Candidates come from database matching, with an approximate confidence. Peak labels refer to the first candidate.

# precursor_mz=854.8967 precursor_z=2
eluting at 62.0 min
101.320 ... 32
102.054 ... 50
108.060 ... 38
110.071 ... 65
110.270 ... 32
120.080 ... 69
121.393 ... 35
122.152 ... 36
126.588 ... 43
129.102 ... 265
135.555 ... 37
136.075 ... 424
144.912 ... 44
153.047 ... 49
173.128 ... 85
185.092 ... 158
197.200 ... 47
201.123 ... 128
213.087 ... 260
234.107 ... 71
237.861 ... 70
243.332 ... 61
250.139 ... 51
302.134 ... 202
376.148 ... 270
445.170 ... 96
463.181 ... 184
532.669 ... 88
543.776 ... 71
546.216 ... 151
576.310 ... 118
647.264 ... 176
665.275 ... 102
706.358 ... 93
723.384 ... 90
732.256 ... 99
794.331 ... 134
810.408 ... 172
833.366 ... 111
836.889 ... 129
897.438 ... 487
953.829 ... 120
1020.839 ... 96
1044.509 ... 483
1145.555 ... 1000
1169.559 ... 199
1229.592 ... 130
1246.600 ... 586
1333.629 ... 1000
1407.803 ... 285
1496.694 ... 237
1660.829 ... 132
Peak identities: 120.080: imm F, 136.075: imm Y, 173.128: int VT-CO, 185.092: a2, 201.123: int VT, 213.087: b2, 234.107: y2, 376.148: b3, 445.170: b4-H2O, 463.181: b4, 546.216: b5-H2O, 576.310: y5, 647.264: b6-H2O, 665.275: b6, 794.331: b7-H2O, 810.408: y7, 897.438: y8, 1044.509: y9, 1145.555: y10, 1246.600: y11, 1333.629: y12, 1496.694: y13
Candidate: DPYSTTFSSFSRVTN
Match confidence: 99%
Error: +2.8 ppm
Share of listed intensity explained: 70%
Bonds covered: 9 of 14
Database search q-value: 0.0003
Protein's organism: Bos taurus
Precursor neutral mass: 1707.779 Da
Residues whose order the peaks leave open: D1-P2, S9-F10, S11-V13, T14-N15

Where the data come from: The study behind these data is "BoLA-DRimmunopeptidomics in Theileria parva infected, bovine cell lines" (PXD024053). The sample material stems from Bos taurus. Prep note: protease digestion skipped.